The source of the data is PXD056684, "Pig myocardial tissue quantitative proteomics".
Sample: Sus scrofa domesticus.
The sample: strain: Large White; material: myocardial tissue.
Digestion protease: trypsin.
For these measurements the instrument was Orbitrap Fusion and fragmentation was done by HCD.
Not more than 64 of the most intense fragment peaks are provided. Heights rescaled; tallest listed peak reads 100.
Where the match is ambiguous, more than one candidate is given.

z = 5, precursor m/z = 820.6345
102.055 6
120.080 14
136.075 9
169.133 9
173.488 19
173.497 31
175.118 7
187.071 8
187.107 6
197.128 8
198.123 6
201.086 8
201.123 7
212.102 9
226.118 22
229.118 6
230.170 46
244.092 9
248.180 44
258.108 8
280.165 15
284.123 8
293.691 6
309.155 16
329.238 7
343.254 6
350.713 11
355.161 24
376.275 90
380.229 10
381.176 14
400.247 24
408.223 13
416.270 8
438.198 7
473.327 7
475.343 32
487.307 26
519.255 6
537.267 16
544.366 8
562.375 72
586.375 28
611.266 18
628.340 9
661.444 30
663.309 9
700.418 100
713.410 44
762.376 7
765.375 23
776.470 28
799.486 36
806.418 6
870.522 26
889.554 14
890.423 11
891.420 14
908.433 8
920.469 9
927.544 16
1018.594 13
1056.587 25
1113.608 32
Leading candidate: [TMT6plex]-VSAVNVAGEGPPGETEPVTVAEPQEPPNVELDVSVK[TMT6plex] (confidence 99%)
Modified residues: a TMT 6/10/11-plex tag on the N-terminus and a TMT 6/10/11-plex tag on K36 | Formula: C174[13C]8H294N42[15N]2O62 | Theoretical neutral mass: 4098.1414 Da | Precursor error: -1.3 ppm | Matched intensity: 76% | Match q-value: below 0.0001 | Observed mass: 4098.136 Da | Order not shown by the fragments: P11-E25, P26-V29
Fragment ions:
imm E	102.06
int PV-CO	169.13
int GE	187.07
int VS	187.11
int PV	197.13
int PQ-CO	198.12
int AE	201.09
int VT	201.12
int PN	212.10
int PQ	226.12
int VE	229.12
tag ion	230.17
int GEG	244.09
int QE	258.11
int EGP	284.12
int PPN	309.16
b1	329.24
int EPQ	355.16
y1	376.28
y5-NH3++	380.23
int EGPP	381.18
int PPNV	408.22
b2	416.27
int EPPN	438.20
y2	475.34
b3	487.31
int PPNVE	537.27
y3-H2O	544.37
y3	562.38
b4	586.38
int PPGETE	611.27
y4	661.44
int PQEPPN	663.31
b5	700.42
y11++	713.41
y5	776.47
b6	799.49
b7	870.52
y6	889.55
b8	927.54
y7	1018.59
b9	1056.59
b10	1113.61